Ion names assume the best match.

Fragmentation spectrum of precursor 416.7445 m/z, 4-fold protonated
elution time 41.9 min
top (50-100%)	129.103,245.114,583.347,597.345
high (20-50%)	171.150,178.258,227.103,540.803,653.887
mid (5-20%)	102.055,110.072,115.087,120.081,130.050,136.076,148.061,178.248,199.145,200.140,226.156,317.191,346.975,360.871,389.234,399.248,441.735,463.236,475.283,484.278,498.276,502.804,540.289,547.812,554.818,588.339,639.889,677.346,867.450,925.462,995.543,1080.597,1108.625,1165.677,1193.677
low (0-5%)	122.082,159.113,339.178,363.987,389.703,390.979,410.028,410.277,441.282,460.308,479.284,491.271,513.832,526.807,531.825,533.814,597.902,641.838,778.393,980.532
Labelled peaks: 148.061 -> y1 +E, 245.114 -> y2 +P, 199.145 -> b2 +VV, 475.283 -> b8++, 317.191 -> b8+++, 1080.597 -> b9 +M, 540.803 -> b9++, 360.871 -> b9+++, 1193.677 -> b10 +I, 597.345 -> b10++, 653.887 -> b11++ +I, 130.050 -> y1-H2O, 227.103 -> y2-H2O, 410.277 -> b4-H2O, 588.339 -> b10-H2O++, 171.150 -> a2, 102.055 -> immonium E, 110.072 -> immonium H
Candidates, best first:
1. VVKTHLRDMIILPE (99%)
Modified residues: none
Chemical formula: C75H130N20O20S
Theoretical neutral mass: 1662.9491 Da
Backbone bonds with an ion: 7 of 13
From protein: Small ribosomal subunit protein uS19 (RPS15, P62841)
Location: 75-88
Protein's organism: Homo sapiens
Residues whose order the peaks leave open: K3-D8

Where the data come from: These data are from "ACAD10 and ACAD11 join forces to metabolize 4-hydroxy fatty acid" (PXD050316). This sample is of Homo sapiens origin. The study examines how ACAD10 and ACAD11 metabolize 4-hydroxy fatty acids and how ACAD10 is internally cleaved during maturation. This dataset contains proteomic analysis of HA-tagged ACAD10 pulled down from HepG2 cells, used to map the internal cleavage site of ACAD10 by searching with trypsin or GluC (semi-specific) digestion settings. Conditions of this sample: material: cell lysate affinity pull-down; extract: anti-HA pull-down. The peptides come from proteins digested with Glu-C. The measurements used Orbitrap Fusion Lumos as the mass spectrometer and HCD for fragmentation.